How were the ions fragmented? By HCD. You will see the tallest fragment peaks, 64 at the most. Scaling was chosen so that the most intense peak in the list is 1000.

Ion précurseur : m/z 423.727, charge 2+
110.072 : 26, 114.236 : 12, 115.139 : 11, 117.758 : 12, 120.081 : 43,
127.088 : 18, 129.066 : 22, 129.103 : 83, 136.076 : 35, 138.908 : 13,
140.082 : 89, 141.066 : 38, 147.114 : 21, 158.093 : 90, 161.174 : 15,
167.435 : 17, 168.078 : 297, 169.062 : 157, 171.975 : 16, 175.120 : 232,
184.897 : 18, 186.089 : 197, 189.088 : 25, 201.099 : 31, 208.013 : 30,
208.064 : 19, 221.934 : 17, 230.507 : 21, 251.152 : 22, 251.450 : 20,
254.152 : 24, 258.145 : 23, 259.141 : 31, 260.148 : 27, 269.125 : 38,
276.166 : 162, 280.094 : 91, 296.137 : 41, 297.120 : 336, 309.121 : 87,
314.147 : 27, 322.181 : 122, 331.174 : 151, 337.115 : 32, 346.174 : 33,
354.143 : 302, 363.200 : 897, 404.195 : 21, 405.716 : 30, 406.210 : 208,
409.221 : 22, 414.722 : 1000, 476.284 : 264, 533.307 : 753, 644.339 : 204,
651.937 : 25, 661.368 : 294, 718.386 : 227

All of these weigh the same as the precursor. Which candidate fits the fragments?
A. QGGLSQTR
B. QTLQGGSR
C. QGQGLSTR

The answer is C.

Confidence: very strong, 99%
Assigned peaks:
158.093: a2
168.078: b2-H2O
169.062: b2-NH3
175.120: y1
186.089: b2
189.088: int. ST
258.145: int. GLS
259.141: y2-NH3
276.166: y2
296.137: b3-H2O
297.120: b3-NH3
314.147: b3
322.181: y6-H2O++
346.174: y3-NH3
354.143: b4-NH3
363.200: y3
414.722: precursor-H2O++
476.284: y4
533.307: y5
644.339: y6-NH3
661.368: y6
718.386: y7